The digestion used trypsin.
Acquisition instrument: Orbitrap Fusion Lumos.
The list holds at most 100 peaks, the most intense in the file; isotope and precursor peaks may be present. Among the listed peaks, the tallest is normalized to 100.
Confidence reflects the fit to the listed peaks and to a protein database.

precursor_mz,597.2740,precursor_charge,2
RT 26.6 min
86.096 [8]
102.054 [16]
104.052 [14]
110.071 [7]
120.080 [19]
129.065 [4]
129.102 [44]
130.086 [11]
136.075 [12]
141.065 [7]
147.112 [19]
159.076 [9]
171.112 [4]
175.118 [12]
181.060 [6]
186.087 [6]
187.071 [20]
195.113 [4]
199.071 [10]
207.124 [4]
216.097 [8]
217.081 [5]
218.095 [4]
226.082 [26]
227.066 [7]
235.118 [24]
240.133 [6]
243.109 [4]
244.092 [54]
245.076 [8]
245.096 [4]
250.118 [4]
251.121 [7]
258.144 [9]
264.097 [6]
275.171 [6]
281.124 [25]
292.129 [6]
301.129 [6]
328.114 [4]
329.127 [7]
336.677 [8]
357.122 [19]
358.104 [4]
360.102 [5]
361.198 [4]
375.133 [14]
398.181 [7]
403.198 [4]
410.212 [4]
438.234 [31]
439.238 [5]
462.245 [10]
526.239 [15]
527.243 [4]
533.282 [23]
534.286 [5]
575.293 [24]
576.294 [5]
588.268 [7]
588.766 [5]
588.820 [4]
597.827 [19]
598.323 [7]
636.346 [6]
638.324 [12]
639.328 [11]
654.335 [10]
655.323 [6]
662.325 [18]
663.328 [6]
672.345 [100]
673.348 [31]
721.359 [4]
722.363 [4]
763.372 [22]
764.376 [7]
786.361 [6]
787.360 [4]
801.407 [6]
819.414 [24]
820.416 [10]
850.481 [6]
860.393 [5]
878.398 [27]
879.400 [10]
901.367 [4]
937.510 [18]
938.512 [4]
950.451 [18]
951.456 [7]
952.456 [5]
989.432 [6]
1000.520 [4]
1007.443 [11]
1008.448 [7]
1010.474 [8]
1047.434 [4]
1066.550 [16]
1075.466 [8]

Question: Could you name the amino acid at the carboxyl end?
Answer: The residue is lysine (K).

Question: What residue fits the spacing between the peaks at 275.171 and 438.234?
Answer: For a gap of 163.063, the match is tyrosine (Y), with residue mass 163.063.

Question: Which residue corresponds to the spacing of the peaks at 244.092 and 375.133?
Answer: The spacing of 131.041 matches methionine (M), whose residue mass is 131.040.

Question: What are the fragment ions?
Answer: 147.112: y1 +K; 275.171: y2 +Q; 438.234: y3 +Y; 575.293: y4 +H; 672.345: y5 +P; 336.677: y5^2+; 819.414: y6 +F; 410.212: y6^2+; 950.451: y7 +M; 244.092: b2 +EN; 375.133: b3 +M; 1047.434: b8; 129.102: y1-18; 130.086: y1-17; 258.144: y2-17; 655.323: y5-17; 226.082: b2-18; 227.066: b2-17; 357.122: b3-18; 358.104: b3-17; 901.367: b7-18; 102.054: a1; 216.097: a2; 588.268: parent-18^2+; 207.124: internal PH-28; 235.118: internal PH; 292.129: internal YQ; 301.129: internal HY; 398.181: internal PHY; 526.239: internal PHYQ; 104.052: M immonium; 110.071: H immonium; 120.080: F immonium; 136.075: Y immonium; 245.096: b2 isotope; 439.238: y3 isotope; 527.243: internal PHYQ isotope; 576.294: y4 isotope; 588.766: parent-18^2+ isotope; 673.348: y5 isotope; 820.416: y6 isotope; 951.456: y7 isotope; 952.456: y7 2nd isotope

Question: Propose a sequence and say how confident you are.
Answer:
- ENMFPHYQK - firm, 99%
Probable second peptide in the scan: ADEDTEATWR [z=2] - 175.118: y1; 187.071: b2; 361.198: y2; 462.245: y3; 533.282: y4; 662.325: y5; 763.372: y6; 878.398: y7; 1007.443: y8